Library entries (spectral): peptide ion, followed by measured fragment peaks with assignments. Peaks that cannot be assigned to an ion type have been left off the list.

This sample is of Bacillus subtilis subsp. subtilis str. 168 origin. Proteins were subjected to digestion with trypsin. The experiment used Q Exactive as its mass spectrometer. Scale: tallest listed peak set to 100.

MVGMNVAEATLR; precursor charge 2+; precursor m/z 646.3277
104.053	30	immonium M
175.119	10	y1
203.121	100	a2
231.116	15	b2
288.137	37	b3
460.291	9	y4
660.371	46	y6
873.478	17	y8
1061.540	73	y10
Posterior probability: 99%

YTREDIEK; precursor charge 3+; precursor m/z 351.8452
102.056	11	immonium E
129.103	40	y1-18
130.087	32	y1-17
136.076	100	immonium Y
147.113	40	y1
237.127	8	a2
258.145	12	y2-18
276.156	5	y2
389.242	2	y3
395.209	3	y6^2
401.180	2	RED internal
502.227	28	TRED internal
615.310	10	y5-18
633.319	3	y5
665.288	5	b5
872.447	3	y7-18
890.461	24	y7
Posterior probability: 99%

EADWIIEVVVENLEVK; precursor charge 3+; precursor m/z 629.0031
102.055	19	a1
129.103	10	y1-18
130.086	26	y1-17
147.113	22	y1
159.092	54	immonium W
171.149	41	VV-28 internal
173.092	10	a2
199.143	15	VV internal
201.123	26	EV-28 internal
228.133	10	NL internal
229.118	24	EV internal
243.133	31	IE internal
246.182	29	y2
302.114	18	DW internal
316.114	17	b3
342.202	11	IEV internal
357.217	15	y3-18
373.149	9	ADW internal
375.223	9	y3
484.180	39	b4-18
502.194	23	b4
587.284	10	a5
597.263	25	b5-18
602.354	21	y5
615.273	24	b5
728.356	14	b6
731.389	59	y6
830.462	100	y7
839.383	10	b7-18
929.526	37	y8
Posterior probability: 99%

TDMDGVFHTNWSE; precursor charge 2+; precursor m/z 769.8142
102.056	4	immonium E
104.053	42	immonium M
110.072	13	immonium H
120.081	4	immonium F
130.050	7	y1-18
148.061	41	y1
159.092	58	immonium W
173.056	6	DG internal
189.087	41	a2
199.072	5	b2-18
216.098	4	TN internal
217.082	100	b2
219.080	10	DM-28 internal
235.093	52	y2
239.113	6	HT internal
247.075	12	DM internal
274.119	5	WS internal
285.134	10	FH internal
301.131	3	NW internal
304.097	5	MDG internal
330.111	4	b3-18
348.123	4	b3
362.102	4	DMD internal
386.182	4	FHT internal
421.171	5	y3
441.227	4	GVFH internal
463.147	6	b4
687.291	4	b12-18^2
755.318	3	y6-18
756.302	5	y6-17
773.323	12	y6
885.357	3	b8-18
902.383	7	y7-18
903.369	15	b8
920.396	12	y7
1004.412	5	b9
1059.464	6	y9-17
1076.486	9	y9
1100.452	5	b10-18
1118.465	16	b10
1173.496	6	y10-18
1191.510	14	y10
1276.544	4	a11
1304.529	7	b11
1322.540	6	y11
Posterior probability: 99%

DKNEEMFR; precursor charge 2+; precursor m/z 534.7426
112.088	7	immonium R-17
158.093	25	y1-17
175.120	87	y1
226.119	33	b2-18
244.131	20	b2
305.162	7	y2-17
341.145	9	b3-17
453.227	15	y3
526.233	6	precursor-17^2
582.273	22	y4
711.308	40	y5
825.359	100	y6
Posterior probability: 99%